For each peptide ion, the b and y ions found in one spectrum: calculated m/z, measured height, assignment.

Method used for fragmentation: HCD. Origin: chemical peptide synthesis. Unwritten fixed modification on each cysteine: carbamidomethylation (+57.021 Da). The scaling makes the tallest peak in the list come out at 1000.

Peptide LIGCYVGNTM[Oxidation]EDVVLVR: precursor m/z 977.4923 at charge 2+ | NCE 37
> 175.1190   700 = y1+
> 227.1754   550 = b2+
> 274.1874   233 = y2+
> 284.1969   183 = b3+
> 387.2714   433 = y3+
> 444.2275   83 = b4+
> 486.3398   317 = y4+
> 585.4083   1000 = y5+
> 607.2908   33 = b5+
> 700.4352   300 = y6+
> 706.3593   17 = b6+
> 829.4778   250 = y7+
> 976.5132   100 = y8+
> 1077.5609   100 = y9+
> 1191.6038   50 = y10+
> 1248.6252   350 = y11+
> 1347.6937   100 = y12+
> 1510.7570   33 = y13+
> 1727.8091   17 = y15+

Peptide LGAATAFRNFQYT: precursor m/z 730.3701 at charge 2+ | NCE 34
> 120.0655   146 = y1+
> 171.1128   948 = b2+
> 242.1499   1000 = b3+
> 283.1288   448 = y2+
> 313.1870   146 = b4+
> 411.1874   21 = y3+
> 414.2347   62 = b5+
> 451.7458   31 = b9++
> 485.2718   42 = b6+
> 523.7563   42 = y8++
> 525.2800   52 = b10++
> 574.2802   10 = y9++
> 589.3093   10 = b11++
> 632.3402   10 = b7+
> 788.4413   83 = b8+
> 828.3999   146 = y6+
> 902.4843   115 = b9+
> 975.4683   344 = y7+
> 1046.5054   417 = y8+
> 1049.5527   198 = b10+
> 1147.5531   458 = y9+
> 1177.6113   385 = b11+
> 1218.5902   229 = y10+
> 1289.6273   83 = y11+
> 1346.6488   167 = y12+

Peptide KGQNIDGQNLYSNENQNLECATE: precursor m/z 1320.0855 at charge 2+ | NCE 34
> 148.0604   160 = y1+
> 186.1237   40 = b2+
> 249.1081   760 = y2+
> 314.1823   200 = b3+
> 320.1452   130 = y3+
> 428.2252   160 = b4+
> 480.1759   630 = y4+
> 541.3093   620 = b5+
> 609.2184   170 = y5+
> 616.3069   30 = b11++
> 656.3362   1000 = b6+
> 713.3577   180 = b7+
> 722.3026   120 = y6+
> 781.3657   100 = b14++
> 836.3455   70 = y7+
> 838.3871   60 = b15++
> 841.4163   470 = b8+
> 902.4164   210 = b16++
> 955.4592   420 = b9+
> 959.4379   80 = b17++
> 964.4041   100 = y8+
> 1015.9799   110 = b18++
> 1068.5432   620 = b10+
> 1231.6066   520 = b11+
> 1318.6385   120 = b12+
> 1432.6815   40 = b13+

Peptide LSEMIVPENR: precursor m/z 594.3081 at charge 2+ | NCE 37
> 175.1190   180 = y1+
> 201.1234   150 = b2+
> 289.1619   390 = y2+
> 330.1660   210 = b3+
> 418.2045   40 = y3+
> 461.2065   120 = b4+
> 515.2573   1000 = y4+
> 614.3256   700 = y5+
> 727.4097   560 = y6+
> 858.4502   360 = y7+
> 987.4928   130 = y8+
> 1074.5248   130 = y9+

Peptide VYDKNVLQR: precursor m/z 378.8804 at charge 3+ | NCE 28
> 175.1190   761 = y1+
> 208.6344   43 = y3++
> 263.1390   65 = b2+
> 303.1775   761 = y2+
> 378.1660   43 = b3+
> 379.2376   696 = y6++
> 416.2616   891 = y3+
> 436.7511   239 = y7++
> 480.7611   130 = b8++
> 515.3300   522 = y4+
> 518.2827   130 = y8++
> 620.3038   109 = b5+
> 629.3729   1000 = y5+
> 719.3723   65 = b6+
> 757.4679   174 = y6+
> 872.4948   87 = y7+

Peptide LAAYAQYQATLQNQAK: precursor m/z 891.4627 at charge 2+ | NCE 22
> 147.1128   260 = y1+
> 218.1499   180 = y2+
> 256.1656   250 = b3+
> 419.2289   220 = b4+
> 460.2514   480 = y4+
> 588.3100   430 = y5+
> 618.3246   440 = b6+
> 701.3940   500 = y6+
> 763.8835   390 = y13++
> 781.3879   430 = b7+
> 799.4021   470 = y14++
> 802.4418   600 = y7+
> 873.4789   780 = y8+
> 909.4465   350 = b8+
> 1001.5374   900 = y9+
> 1164.6007   980 = y10+
> 1292.6593   1000 = y11+
> 1363.6964   840 = y12+